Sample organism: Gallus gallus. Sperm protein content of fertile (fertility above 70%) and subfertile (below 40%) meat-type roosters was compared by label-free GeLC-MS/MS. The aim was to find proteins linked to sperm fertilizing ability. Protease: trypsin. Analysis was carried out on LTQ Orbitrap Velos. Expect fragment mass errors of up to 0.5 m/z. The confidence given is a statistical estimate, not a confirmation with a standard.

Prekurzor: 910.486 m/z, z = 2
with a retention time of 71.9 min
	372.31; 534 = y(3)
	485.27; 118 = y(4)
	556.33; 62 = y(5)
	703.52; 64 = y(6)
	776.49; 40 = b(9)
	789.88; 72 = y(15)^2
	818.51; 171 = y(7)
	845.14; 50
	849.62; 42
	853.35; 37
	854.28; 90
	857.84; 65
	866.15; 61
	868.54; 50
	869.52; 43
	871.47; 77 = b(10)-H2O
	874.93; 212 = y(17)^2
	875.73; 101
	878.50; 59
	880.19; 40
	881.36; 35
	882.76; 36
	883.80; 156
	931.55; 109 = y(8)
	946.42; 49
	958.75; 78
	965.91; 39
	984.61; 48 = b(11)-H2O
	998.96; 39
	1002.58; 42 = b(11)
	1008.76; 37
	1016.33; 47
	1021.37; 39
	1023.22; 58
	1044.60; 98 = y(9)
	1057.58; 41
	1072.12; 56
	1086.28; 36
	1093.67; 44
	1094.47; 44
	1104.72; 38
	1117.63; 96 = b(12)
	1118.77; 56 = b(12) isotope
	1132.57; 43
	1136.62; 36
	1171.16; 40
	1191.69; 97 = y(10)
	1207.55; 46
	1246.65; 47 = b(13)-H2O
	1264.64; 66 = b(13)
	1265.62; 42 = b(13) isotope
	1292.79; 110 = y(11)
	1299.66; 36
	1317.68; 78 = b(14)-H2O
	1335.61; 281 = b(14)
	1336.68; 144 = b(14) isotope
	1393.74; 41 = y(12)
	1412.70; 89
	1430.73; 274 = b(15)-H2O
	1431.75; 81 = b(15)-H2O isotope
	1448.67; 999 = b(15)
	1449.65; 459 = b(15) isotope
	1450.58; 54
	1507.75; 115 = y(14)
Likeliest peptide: AAVAGGTTM[Oxidation]IIDFAIPQK
Assignment confidence: 0.99
Mods: oxidation on M9 | Molecular formula: C81H134N20O25S | Bonds covered: 13 of 17 | Source protein: Dihydropyrimidinase (DPYS, A0A8V0YK52) | Protein positions: 134-151 | Precursor neutral mass: 1818.957 Da | Stretches of unproven order: A2-V3, P16-K18